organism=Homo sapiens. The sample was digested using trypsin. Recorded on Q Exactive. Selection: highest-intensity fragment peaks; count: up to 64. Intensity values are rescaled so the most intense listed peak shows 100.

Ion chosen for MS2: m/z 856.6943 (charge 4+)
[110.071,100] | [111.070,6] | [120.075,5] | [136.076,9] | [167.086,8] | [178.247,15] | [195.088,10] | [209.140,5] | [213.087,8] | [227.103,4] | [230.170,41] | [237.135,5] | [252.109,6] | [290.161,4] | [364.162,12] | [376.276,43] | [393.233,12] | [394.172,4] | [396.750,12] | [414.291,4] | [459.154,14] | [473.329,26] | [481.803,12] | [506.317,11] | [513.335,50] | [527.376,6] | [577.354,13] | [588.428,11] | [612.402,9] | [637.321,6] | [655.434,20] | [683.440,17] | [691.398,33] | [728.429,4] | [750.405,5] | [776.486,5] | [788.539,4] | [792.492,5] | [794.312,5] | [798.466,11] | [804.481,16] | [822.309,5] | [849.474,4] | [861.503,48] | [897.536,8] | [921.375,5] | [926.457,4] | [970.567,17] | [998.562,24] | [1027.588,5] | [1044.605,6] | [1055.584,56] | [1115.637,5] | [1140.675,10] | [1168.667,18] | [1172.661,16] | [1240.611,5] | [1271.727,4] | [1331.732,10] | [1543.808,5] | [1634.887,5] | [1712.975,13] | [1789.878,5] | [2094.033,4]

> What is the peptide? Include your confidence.
(tmt)-YIANLGHGLYPDMDPEHVGAFVDAVHK(tmt), 0.99

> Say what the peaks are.
- 376.28: y(1)
- 513.34: y(2)
- 612.40: y(3)
- 683.44: y(4)
- 798.47: y(5)
- 897.54: y(6)
- 1044.61: y(7)
- 1115.64: y(8)
- 1172.66: y(9)
- 1271.73: y(10)
- 1634.89: y(13)
- 393.23: b(1)
- 506.32: b(2)
- 577.35: b(3)
- 691.40: b(4)
- 804.48: b(5)
- 861.50: b(6)
- 998.56: b(7)
- 1055.58: b(8)
- 1168.67: b(9)
- 1331.73: b(10)
- 1543.81: b(12)
- 1789.88: b(14)
- 776.49: a(5)
- 970.57: a(7)
- 1027.59: a(8)
- 1140.68: a(9)
- 195.09: GH internal
- 209.14: HV-CO internal
- 213.09: PD internal
- 227.10: PE internal
- 237.14: HV internal
- 252.11: GHG internal
- 364.16: PEH internal
- 459.15: PDMD internal
- 110.07: imm(H)
- 136.08: imm(Y)
- 230.17: tag ion